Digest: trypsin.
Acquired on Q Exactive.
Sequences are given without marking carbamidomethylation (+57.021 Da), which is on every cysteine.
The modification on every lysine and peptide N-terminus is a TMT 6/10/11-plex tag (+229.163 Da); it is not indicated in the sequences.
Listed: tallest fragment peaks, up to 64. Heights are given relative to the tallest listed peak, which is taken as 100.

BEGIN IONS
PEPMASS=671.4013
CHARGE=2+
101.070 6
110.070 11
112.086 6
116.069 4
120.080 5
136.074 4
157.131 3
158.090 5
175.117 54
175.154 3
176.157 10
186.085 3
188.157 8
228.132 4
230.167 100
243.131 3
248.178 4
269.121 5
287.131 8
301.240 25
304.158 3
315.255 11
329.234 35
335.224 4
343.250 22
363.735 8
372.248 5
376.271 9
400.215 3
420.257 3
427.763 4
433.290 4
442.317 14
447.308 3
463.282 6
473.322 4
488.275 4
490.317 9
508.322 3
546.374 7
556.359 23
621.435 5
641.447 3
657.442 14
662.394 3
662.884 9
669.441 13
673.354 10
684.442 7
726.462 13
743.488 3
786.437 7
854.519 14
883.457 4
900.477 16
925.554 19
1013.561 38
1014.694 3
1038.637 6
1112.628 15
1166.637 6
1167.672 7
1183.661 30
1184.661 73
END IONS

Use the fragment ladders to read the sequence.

Given a precursor m/z of 671.4013 and a charge of 2+, the neutral mass equals 1340.788 Da.

For the y series, read from the C-terminus and start from water plus a proton (19.018):
y1 175.117: +156.099 = R
y2 304.158: +129.041 = E
y4 488.275: +184.117 = tentatively A + L/I, order unknown
y6 673.354: +185.079 = tentatively A + N, or G + Q, order unknown
y7 786.437: +113.083 = L/I
y8 900.477: +114.040 = N
y9 1013.561: +113.084 = L/I
Delta (MH+ - last y): 328.23 = V with the terminal +229.16

b ladder, starting at 1.007 for a proton, read from the N-terminus:
b1 329.234: +328.227 = V with the terminal +229.16
b2 442.317: +113.083 = L/I
b3 556.359: +114.042 = N
b4 669.441: +113.082 = L/I
b5 726.462: +57.021 = G
b6 854.519: +128.057 = Q
b7 925.554: +71.035 = A
b8 1038.637: +113.083 = L/I
b9 1167.672: +129.035 = E
From the last b ion up to MH+ less water: 156.11 = R

The assignment is VLNLGQALER, and calculation gives its mass as 1340.798 Da. The steps do not tell L from I, so the letters chosen there are not shown by the ladders.

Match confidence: confident, 99%
Interpreted peaks:
ion	m/z
y1	175.117
y2	304.158
y4	488.275
y6	673.354
y7	786.437
y8	900.477
y9	1013.561
b1	329.234
b2	442.317
b3	556.359
b4	669.441
b5	726.462
b6	854.519
b7	925.554
b8	1038.637
b9	1167.672
y1-NH3	158.090
y2-NH3	287.131
y3-NH3	400.215
y8-NH3	883.457
a1	301.240
a4	641.447
precursor-H2O^2	662.394
precursor-NH3^2	662.884
internal GQ	186.085
internal LN	228.132
internal LE	243.131
Imm-Q	101.070
Imm-R-NH3	112.086
tag ion	230.167